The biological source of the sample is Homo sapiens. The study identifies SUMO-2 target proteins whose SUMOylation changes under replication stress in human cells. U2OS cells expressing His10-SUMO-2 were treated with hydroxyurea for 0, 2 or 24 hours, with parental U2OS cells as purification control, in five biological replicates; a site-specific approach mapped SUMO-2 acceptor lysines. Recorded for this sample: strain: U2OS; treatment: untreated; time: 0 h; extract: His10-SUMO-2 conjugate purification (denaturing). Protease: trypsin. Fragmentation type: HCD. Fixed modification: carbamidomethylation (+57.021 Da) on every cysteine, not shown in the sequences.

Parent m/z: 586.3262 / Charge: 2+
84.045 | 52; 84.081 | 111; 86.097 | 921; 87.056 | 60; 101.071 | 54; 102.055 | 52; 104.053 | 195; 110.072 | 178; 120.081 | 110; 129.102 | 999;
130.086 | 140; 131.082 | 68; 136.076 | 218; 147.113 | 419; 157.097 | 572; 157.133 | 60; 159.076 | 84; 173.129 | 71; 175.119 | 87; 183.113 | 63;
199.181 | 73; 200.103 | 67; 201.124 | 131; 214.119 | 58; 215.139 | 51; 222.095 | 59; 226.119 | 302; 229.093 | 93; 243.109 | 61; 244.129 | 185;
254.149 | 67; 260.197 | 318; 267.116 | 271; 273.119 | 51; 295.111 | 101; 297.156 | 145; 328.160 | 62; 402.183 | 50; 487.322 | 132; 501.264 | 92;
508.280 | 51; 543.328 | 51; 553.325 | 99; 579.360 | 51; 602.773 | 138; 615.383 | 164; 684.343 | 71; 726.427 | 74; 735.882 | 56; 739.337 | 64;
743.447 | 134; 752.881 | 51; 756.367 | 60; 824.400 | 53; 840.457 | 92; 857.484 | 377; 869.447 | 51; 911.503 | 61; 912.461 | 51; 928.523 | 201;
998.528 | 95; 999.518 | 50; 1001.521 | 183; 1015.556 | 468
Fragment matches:
- 84.045: immonium Q-NH3
- 84.081: immonium K-NH3
- 86.097: immonium L/I
- 87.056: immonium N
- 101.071: immonium Q
- 129.102: a1
- 130.086: y1-NH3
- 131.082: SA-CO internal
- 147.113: y1
- 157.097: b1
- 159.076: SA internal
- 226.119: b2-H2O
- 243.109: NQ internal
- 244.129: b2
- 260.197: y2
- 273.119: SAN internal
- 297.156: b3-H2O
- 487.322: y4
- 508.280: y9²⁺
- 615.383: y5
- 743.447: y6
- 840.457: y7-NH3
- 857.484: y7
- 911.503: y8-NH3
- 912.461: b8
- 928.523: y8
- 998.528: y9-NH3
- 1015.556: y9
First choice: [+43.0058]-LSANQQNILK, probability 0.99
Chemical formula: C49H86N16O17
Cleavages seen: 8 of 9
From protein: Transmembrane protein 33 (TMEM33, P57088)
Protein positions: 149-158
Taxon: Homo sapiens
Precursor neutral mass: 1170.638 Da